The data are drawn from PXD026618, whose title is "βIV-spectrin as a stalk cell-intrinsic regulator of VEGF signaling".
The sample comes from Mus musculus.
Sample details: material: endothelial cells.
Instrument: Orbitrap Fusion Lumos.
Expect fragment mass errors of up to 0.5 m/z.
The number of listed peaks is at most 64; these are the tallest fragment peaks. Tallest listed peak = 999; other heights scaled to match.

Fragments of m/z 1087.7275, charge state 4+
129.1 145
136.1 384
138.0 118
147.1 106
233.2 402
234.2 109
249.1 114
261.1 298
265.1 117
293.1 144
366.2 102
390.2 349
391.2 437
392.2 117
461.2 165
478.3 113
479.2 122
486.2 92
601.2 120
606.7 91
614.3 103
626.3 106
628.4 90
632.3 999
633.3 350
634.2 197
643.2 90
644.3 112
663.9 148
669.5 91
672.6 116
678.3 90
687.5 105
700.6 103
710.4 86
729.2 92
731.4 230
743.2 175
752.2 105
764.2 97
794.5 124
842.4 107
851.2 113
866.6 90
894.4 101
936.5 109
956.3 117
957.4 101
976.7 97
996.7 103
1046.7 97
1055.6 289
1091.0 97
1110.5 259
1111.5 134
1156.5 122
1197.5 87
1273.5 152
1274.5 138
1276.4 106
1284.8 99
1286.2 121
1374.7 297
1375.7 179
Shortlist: no confident match